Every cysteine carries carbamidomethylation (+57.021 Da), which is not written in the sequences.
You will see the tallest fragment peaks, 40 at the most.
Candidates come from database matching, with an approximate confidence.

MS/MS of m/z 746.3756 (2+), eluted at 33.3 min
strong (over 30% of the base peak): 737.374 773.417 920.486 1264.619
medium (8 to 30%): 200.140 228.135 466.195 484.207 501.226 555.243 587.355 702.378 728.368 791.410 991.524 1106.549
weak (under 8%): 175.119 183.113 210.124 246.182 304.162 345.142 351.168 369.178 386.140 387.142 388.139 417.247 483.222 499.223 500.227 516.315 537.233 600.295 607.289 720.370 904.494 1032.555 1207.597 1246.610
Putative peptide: QVGTDAFADAVIER (near certain)
Modified residues: none | Formula: C64H102N18O23 | Precursor error: +0.1 ppm | Intensity explained: 81% | Bond coverage: 12 of 13 | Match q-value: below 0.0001 | Source protein: Isocitrate dehydrogenase [NADP] (icd1, A0A0D8FWG7) | Species: Ferrimicrobium acidiphilum | Residues whose order the peaks leave open: Q1-V2
Fragment assignments:
y1: 175.119
y2: 304.162
y3: 417.247
y4: 516.315
y5: 587.355
y6: 702.378
y7: 773.417
y8: 920.486
y9: 991.524
y10: 1106.549
y11: 1207.597
y12: 1264.619
b2: 228.135
y12-H2O: 1246.610
b2-H2O: 210.124
b4-NH3: 369.178
b5-H2O: 483.222
b5-NH3: 484.207
b6-NH3: 555.243
a2: 200.140
p-H2O++: 737.374
internal GTDA: 345.142
Apparently also in the isolation window: ENSEGAIALSMVDR, 2+, precursor 746.36. Ions: y5 607.289, y6 720.370, y7 791.410, y8 904.494, y10 1032.555

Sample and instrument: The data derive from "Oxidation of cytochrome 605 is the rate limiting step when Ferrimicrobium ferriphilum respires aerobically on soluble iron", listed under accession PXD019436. This sample is of Ferrimicrobium acidiphilum DSM 19497 origin. Sample conditions: strain: DSM 19497; material: cells. The peptides come from proteins digested with trypsin. Peptides were fragmented with HCD and the spectra were recorded on Orbitrap Fusion.